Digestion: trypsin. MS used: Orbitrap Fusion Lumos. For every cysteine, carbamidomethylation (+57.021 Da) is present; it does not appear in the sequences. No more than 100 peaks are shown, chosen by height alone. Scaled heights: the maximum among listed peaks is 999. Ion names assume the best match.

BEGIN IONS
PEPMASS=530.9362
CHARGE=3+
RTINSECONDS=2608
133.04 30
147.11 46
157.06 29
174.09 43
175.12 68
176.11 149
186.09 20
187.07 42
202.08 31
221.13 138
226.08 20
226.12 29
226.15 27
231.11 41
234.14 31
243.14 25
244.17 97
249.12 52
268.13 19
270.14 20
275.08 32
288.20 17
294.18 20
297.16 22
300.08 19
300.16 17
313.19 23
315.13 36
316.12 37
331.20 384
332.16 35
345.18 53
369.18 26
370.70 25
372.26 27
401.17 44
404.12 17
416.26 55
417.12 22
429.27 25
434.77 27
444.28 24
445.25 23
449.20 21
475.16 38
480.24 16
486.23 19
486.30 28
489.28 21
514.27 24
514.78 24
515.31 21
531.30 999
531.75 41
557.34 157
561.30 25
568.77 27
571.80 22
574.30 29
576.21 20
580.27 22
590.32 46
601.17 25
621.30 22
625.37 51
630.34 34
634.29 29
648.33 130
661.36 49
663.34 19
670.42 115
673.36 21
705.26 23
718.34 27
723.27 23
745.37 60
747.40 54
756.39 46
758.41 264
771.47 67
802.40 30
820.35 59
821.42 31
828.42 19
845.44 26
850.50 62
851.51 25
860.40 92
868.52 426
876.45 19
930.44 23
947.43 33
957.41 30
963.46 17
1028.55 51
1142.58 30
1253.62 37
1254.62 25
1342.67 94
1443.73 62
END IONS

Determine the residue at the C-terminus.
The residue is lysine (K).

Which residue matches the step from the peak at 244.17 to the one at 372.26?
The difference is 128.09, which corresponds to lysine (K), residue mass 128.09.

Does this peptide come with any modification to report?
No modification to report.

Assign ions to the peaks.
m/z 147.11: y1 +K
m/z 244.17: y2 +P
m/z 372.26: y3 +K
m/z 486.30: y4 +N
m/z 557.34: y5 +A
m/z 670.42: y6 +L
m/z 771.47: y7 +T
m/z 868.52: y8 +P
m/z 434.77: y8 2+
m/z 1028.55: y9 +C
m/z 514.78: y9 2+
m/z 1142.58: y10 +N
m/z 571.80: y10 2+
m/z 1342.67: y12 +AE
m/z 1443.73: y13 +T
m/z 249.12: b2 +FT
m/z 449.20: b4 +AE
m/z 723.27: b6 +NC
m/z 226.15: y2-H2O
m/z 850.50: y8-H2O
m/z 1253.62: y11-H2O
m/z 663.34: y12-NH3 2+
m/z 231.11: b2-H2O
m/z 705.26: b6-H2O
m/z 221.13: a2
m/z 315.13: int(AEN)
m/z 404.12: int(ENC)
m/z 475.16: int(AENC)
m/z 625.37: int(PTLANK)
m/z 133.04: C(cam) immonium
m/z 851.51: y8-H2O M+1
m/z 1254.62: y11-H2O M+1

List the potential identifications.
FTAENCPTLANKPK - 0.99
Probably mixed in: NSDDDAIPSK/2 at m/z 531.24, with b2 202.08, y2 234.14, y3 331.20, y4 444.28, y6 630.34, y7 745.37, y8 860.40, y9 947.43